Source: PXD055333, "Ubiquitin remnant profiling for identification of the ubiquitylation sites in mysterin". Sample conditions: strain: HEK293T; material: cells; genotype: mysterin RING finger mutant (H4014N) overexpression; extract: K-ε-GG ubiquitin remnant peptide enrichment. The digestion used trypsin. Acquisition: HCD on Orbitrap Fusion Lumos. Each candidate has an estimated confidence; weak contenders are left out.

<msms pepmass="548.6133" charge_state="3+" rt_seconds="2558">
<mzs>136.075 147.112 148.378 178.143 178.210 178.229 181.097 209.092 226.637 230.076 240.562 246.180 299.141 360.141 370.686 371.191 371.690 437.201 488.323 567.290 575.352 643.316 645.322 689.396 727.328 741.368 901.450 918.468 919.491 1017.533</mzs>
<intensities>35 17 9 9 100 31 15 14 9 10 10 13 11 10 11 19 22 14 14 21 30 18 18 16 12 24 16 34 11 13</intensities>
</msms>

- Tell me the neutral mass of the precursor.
  1642.818 Da, which is the difference m/z − 1.00728 multiplied by 3.

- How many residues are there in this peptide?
  Residues: 14.

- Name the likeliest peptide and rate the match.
  #1 EPVETAVDNNSK[GG]VK (very high, 99%)

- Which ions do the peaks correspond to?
  y1 147.11 | y2 246.18 | y3 488.32 | y4 575.35 | y5 689.40 | y7 918.47 | y8 1017.53 | y7-NH3 901.45 | b2-H2O 209.09 | b4-H2O 437.20

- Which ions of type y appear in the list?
  y1, y2, y3, y4, y5, y7 and y8.

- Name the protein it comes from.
  Anamorsin (CIAPIN1, Q6FI81), residues 97 to 110.

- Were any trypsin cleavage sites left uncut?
  No, none.